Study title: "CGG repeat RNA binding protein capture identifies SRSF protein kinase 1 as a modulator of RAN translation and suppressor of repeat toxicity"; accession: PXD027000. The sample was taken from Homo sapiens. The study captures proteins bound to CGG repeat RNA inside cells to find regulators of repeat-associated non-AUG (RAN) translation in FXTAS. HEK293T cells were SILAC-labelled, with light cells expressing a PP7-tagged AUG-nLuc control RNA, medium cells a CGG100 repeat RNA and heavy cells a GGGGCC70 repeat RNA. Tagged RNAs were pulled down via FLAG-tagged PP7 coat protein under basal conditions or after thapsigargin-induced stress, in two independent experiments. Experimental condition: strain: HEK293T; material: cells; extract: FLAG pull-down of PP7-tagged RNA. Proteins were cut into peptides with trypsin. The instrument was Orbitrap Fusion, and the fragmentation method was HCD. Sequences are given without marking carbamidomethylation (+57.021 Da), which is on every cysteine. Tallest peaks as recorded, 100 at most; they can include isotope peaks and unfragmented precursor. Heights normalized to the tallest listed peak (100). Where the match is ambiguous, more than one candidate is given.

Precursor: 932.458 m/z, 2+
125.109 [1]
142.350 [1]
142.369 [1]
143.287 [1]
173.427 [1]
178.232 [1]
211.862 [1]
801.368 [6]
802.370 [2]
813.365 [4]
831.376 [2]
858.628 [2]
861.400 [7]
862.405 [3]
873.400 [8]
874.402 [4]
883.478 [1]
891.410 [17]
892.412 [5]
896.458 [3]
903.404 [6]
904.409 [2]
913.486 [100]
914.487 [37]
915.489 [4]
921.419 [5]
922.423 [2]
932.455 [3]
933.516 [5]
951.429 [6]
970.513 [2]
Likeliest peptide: unidentified
Measured neutral mass: 1862.901 Da